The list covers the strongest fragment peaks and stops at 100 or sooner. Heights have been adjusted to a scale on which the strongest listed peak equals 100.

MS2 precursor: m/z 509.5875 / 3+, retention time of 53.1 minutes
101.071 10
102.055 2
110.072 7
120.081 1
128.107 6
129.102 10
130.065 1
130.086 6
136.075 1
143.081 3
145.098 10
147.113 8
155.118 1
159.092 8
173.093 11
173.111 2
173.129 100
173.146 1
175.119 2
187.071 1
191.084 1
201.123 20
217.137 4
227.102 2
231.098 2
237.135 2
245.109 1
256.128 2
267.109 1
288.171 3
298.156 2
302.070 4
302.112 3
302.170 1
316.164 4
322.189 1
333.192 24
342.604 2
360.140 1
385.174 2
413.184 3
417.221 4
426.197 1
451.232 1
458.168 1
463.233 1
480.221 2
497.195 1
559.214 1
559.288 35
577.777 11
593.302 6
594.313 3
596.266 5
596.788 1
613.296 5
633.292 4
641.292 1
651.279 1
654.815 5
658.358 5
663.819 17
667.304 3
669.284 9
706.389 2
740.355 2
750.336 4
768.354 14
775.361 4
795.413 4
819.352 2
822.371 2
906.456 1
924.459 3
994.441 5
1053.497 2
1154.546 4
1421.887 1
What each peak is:
mz,ion
147.113,y_1+
333.192,y_2+
559.288,y_4+
658.358,y_5+
795.413,y_6+
924.459,y_7+
1053.497,y_8+
1154.546,y_9+
577.777,y_9++
613.296,y_10++
663.819,y_11++
201.123,b_2+
302.170,b_3+
129.102,y_1-H2O+
130.086,y_1-NH3+
316.164,y_2-NH3+
654.815,y_11-H2O++
426.197,b_8-H2O++
173.129,a_2+
145.098,int TA-CO
173.093,int TA
227.102,int PE
231.098,int TE
237.135,int HV
267.109,int EH
360.140,int TEE
413.184,int PEW
463.233,int EHVP
497.195,int TEEH
102.055,imm. E
110.072,imm. H
159.092,imm. W
Putative peptide: TVTATEEHVPEWK
Match probability: 0.99
Alternative assignments: none
Modified residues: none
Formula: C68H103N17O23
Calculated mass: 1525.7413 Da
Error: -0.4 ppm
Bonds covered: 10 of 12
Organism: Arabidopsis thaliana
Precursor neutral mass: 1525.741 Da
Likely co-fragmented peptide: HINDLLADSEGNAR/3 at m/z 508.92, with y_1+ 175.119, y_4+ 417.221, b_4+ 480.221, b_5+ 593.302, y_6+ 633.292, b_6+ 706.389

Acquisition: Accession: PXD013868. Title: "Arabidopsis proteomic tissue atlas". The origin of the sample is Arabidopsis thaliana. Sample details: strain: Columbia-0; genotype: wild type. Digestion protease: trypsin. How were the spectra acquired? On Q Exactive HF, using HCD.